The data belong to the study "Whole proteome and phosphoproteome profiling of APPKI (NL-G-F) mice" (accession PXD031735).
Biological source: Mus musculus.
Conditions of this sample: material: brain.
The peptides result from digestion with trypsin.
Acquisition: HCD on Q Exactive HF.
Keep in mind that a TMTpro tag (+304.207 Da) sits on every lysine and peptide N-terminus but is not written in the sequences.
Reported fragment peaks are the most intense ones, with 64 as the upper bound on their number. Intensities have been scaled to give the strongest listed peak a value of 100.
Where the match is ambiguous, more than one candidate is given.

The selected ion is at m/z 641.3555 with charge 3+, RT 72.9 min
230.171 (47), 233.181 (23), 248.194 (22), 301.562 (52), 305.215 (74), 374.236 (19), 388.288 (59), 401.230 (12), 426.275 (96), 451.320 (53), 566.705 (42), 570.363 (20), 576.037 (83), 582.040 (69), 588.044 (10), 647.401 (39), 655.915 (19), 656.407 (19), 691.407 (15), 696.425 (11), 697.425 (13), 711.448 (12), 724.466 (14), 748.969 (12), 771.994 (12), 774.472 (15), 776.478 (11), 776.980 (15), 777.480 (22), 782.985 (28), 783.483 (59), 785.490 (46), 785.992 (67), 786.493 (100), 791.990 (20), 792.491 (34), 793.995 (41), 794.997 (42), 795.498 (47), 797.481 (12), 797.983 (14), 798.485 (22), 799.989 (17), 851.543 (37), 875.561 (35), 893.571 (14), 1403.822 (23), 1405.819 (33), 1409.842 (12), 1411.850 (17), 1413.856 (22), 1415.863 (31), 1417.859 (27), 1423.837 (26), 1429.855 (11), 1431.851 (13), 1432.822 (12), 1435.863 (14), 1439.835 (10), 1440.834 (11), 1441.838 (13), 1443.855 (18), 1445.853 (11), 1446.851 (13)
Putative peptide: S(ph)KS(ph)PFRK
Assignment confidence: 0.85
Other candidates: none
Elemental formula: C62[13C]21H141N15[15N]6O25P2
Calculated monoisotopic mass: 1921.0409 Da
Mass error: +1.9 ppm
Cleavages seen: 2 of 6
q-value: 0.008
Species: Mus musculus
Residues the ladder does not order: S1-S3, P4-R6
Fragment ions:
426.28,y4++
305.22,whole tag
451.32,y1
851.54,y4
1432.82,y6-H2O